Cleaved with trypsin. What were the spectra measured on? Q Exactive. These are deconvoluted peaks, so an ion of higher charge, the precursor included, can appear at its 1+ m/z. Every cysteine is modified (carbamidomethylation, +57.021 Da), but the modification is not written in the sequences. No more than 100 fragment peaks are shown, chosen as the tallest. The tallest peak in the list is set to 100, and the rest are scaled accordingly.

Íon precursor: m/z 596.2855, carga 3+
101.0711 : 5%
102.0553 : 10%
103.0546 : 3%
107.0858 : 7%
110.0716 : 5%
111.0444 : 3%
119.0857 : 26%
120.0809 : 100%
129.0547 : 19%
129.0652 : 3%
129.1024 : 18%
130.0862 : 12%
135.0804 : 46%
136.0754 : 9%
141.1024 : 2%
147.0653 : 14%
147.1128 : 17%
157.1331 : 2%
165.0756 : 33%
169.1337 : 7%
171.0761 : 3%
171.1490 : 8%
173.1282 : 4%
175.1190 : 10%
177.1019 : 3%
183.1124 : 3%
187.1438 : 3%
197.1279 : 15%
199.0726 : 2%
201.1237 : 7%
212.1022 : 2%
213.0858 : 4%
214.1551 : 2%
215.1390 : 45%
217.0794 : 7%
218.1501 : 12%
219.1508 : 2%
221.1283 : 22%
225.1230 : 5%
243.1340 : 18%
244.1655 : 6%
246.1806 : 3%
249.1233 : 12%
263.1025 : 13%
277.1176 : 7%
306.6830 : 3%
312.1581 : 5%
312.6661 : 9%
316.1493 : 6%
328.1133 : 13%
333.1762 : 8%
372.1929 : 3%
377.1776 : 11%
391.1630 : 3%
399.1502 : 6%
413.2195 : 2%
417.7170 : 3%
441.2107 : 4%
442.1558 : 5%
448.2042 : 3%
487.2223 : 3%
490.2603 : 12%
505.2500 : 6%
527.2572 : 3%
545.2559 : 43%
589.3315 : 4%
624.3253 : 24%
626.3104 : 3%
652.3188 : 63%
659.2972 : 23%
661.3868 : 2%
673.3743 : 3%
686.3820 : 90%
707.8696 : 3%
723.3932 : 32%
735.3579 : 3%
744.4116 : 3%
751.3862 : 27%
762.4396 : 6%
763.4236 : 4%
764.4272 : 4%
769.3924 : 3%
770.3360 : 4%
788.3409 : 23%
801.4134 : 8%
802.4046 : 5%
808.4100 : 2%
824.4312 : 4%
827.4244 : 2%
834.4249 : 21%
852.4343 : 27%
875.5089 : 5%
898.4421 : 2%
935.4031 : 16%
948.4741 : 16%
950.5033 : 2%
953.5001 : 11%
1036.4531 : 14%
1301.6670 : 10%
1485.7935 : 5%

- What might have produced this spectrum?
  SRGFGFVTFENPDDAK
Probability: 99%

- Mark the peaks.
  147.1128 = y1; 218.1501 = y2; 333.1762 = y3; 448.2042 = y4; 545.2559 = y5; 659.2972 = y6; 788.3409 = y7; 935.4031 = y8; 1036.4531 = y9; 505.2500 = b5; 652.3188 = b6; 751.3862 = b7; 852.4343 = b8; 129.1024 = y1-H2O; 130.0862 = y1-NH3; 201.1237 = y2-NH3; 316.1493 = y3-NH3; 770.3360 = y7-H2O; 834.4249 = b8-H2O; 417.7170 = b8-H2O²⁺; 624.3253 = a6; 723.3932 = a7; 328.1133 = internal PDD; 391.1630 = internal FEN; 399.1502 = internal PDDA; 442.1558 = internal NPDD; 102.0553 = imm(E); 120.0809 = imm(F); 219.1508 = y2 iso1

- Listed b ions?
  b5, b6, b7 and b8.

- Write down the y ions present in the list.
  y1, y2, y3, y4, y5, y6, y7, y8 and y9.

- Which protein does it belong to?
  Cold-inducible RNA-binding protein A (cirbpa, Q566W6), residues 45 to 60.

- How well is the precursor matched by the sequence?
  Referenced to the computed m/z of 596.2847, the error is +1.4 ppm.